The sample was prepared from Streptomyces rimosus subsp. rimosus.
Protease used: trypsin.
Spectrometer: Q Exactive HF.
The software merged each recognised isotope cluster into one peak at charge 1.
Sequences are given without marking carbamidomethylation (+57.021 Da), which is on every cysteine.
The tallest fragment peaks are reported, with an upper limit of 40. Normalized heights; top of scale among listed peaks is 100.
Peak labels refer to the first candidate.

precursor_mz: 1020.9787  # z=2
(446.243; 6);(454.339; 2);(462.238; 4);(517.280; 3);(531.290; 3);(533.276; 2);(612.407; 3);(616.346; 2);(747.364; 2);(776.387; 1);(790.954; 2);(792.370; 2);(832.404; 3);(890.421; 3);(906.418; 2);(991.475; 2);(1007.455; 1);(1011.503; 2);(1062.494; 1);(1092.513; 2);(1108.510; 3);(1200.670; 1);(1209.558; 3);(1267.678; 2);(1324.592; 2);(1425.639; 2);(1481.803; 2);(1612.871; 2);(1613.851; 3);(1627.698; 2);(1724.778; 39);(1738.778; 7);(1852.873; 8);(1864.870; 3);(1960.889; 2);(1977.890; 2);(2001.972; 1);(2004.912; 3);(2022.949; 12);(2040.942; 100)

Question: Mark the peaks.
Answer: y4 = 531.290, y6 +TD = 747.364, y8 +EW = 1062.494, y9 +F = 1209.558, y10 +D = 1324.592, y11 +T = 1425.639, y14 +PTT = 1724.778, y15 +K = 1852.873, b8 = 832.404, b10 +FE = 1108.510, b15 = 1738.778, precursor = 2040.942

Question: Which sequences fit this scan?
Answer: STKPTTTDFEWTDLDQR (0.99)